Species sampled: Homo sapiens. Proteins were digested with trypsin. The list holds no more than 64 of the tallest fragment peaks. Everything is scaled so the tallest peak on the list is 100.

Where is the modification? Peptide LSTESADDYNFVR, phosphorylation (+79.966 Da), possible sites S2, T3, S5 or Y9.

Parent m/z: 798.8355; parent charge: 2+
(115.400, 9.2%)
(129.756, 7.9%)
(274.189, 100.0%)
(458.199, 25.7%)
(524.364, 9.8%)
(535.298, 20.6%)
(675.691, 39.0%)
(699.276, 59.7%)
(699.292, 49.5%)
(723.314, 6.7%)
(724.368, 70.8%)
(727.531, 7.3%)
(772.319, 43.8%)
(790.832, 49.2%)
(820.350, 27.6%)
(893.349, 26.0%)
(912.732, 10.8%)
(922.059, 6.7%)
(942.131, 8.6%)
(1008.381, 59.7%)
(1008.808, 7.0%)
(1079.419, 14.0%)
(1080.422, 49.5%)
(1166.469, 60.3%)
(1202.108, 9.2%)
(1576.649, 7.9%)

Site = Y9; peptide = LSTESADDY(+79.97)NFVR. Fits Y9, not S5: y_6 at 893.349, y_7 at 1008.381 and y_8 at 1079.419. The signal assigned to y_6 at 893.349, y_7 at 1008.381 and y_9 at 1166.469 is compatible with Y9 and not with T3. Agreement with y_6 at 893.349, y_7 at 1008.381 and y_9 at 1166.469 is found for Y9 but not for S2.

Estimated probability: 99%
Peak labels:
- y_2, 274.189
- y_4, 535.298
- y_6, 893.349
- y_7, 1008.381
- y_8, 1079.419
- y_9, 1166.469